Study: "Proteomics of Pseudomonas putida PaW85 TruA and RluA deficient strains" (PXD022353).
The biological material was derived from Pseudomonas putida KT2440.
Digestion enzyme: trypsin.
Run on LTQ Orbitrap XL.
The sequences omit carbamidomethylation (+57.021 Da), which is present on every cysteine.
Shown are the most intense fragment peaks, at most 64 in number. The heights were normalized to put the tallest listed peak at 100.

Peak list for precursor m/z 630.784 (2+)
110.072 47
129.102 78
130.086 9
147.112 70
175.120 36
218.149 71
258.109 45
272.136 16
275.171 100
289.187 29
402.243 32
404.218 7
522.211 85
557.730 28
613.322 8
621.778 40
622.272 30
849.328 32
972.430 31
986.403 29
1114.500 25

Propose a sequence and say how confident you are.
#1 RDEDDAFHGAK - 99%

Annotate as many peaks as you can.
- y1 +K, 147.112
- y2 +A, 218.149
- y3 +G, 275.171
- b2 +RD, 272.136
- b7, 849.328
- b9++ +HG, 522.211
- b10++ +A, 557.730
- y1-H2O, 129.102
- y1-NH3, 130.086
- precursor-H2O++, 621.778
- precursor-NH3++, 622.272
- Imm-H, 110.072